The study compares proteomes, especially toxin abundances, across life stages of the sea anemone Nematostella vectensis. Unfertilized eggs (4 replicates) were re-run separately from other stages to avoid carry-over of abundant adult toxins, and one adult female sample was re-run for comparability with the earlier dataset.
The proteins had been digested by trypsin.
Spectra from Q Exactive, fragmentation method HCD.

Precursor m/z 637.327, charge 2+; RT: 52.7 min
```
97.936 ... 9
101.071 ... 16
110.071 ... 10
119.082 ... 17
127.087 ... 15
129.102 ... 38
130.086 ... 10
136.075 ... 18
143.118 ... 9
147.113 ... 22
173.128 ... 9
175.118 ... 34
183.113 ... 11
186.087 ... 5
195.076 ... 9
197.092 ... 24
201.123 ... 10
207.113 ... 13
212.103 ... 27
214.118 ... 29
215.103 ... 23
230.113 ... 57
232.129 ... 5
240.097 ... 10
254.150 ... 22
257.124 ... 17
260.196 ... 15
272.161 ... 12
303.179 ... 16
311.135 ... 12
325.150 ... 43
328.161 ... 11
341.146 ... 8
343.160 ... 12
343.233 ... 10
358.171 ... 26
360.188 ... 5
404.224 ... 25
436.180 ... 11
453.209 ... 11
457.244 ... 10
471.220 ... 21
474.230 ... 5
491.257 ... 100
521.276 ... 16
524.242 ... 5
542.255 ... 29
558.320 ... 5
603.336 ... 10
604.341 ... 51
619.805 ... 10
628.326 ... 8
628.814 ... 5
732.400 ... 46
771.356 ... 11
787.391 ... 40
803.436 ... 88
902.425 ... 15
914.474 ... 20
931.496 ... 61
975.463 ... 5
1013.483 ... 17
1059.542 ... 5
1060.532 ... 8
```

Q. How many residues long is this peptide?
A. 11 residues in total.

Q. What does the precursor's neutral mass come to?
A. 1272.639 Da [(m/z − 1.00728) × 2].

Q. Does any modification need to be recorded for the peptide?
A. Yes - acetylation on the N-terminus.

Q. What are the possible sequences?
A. (+42.01)-ATQQAQISTQR
Conf.: firm, 99%

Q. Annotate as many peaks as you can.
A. 175.12 (y1), 303.18 (y2), 404.22 (y3), 491.26 (y4), 604.34 (y5), 732.40 (y6), 803.44 (y7), 931.50 (y8), 215.10 (b2), 343.16 (b3), 471.22 (b4), 542.26 (b5), 474.23 (y4-NH3), 914.47 (y8-NH3), 457.24 (y8-H2O²⁺), 521.28 (y9-H2O²⁺), 197.09 (b2-H2O), 325.15 (b3-H2O), 453.21 (b4-H2O), 524.24 (b5-H2O), 628.33 (parent-H2O²⁺), 628.81 (parent-NH3²⁺), 173.13 (int(IS-CO)), 183.11 (int(IS-H2O)), 201.12 (int(IS)), 212.10 (int(TQ-H2O)), 230.11 (int(TQ)), 257.12 (int(QQ)), 328.16 (int(QQA)), 358.17 (int(TQQ)), 101.07 (imm(Q))

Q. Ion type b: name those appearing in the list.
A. b2, b3, b4 and b5.